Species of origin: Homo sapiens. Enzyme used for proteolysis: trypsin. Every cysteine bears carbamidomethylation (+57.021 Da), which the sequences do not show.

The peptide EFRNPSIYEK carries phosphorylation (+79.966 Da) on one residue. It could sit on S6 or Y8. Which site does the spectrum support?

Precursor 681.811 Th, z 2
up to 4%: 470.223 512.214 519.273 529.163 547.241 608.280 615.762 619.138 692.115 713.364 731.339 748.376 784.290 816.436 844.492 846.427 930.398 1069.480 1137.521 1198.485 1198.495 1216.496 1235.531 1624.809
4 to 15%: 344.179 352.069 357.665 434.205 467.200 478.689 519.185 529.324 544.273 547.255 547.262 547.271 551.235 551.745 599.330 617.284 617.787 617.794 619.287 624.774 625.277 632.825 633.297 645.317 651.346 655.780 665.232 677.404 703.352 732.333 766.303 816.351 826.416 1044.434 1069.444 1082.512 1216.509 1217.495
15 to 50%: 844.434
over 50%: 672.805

The modification lies on Y8, hence EFRNPSIY(ph)EK. Checked against y3 at 519.185, b6 at 731.339 and b7 at 844.434: Y8 fits, no fit for S6.

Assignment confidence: 0.99
Ions assigned: b6-NH3(2+) at 357.67 | y3 at 519.19 | b4 at 547.26 | y9-H2O(2+) at 608.28 | y9(2+) at 617.28 | y9(2+) M+1 at 617.79 | parent-H3PO4(2+) at 632.83 | parent-H2O(2+) at 672.81 | a6 at 703.35 | b6 at 731.34 | y6 at 816.35 | a7 at 816.44 | b7-H2O at 826.42 | b7 at 844.43 | y7 at 930.40 | b8-H2O at 1069.44 | y8-NH3 at 1069.48 | b9-H2O at 1198.50 | b9 at 1216.51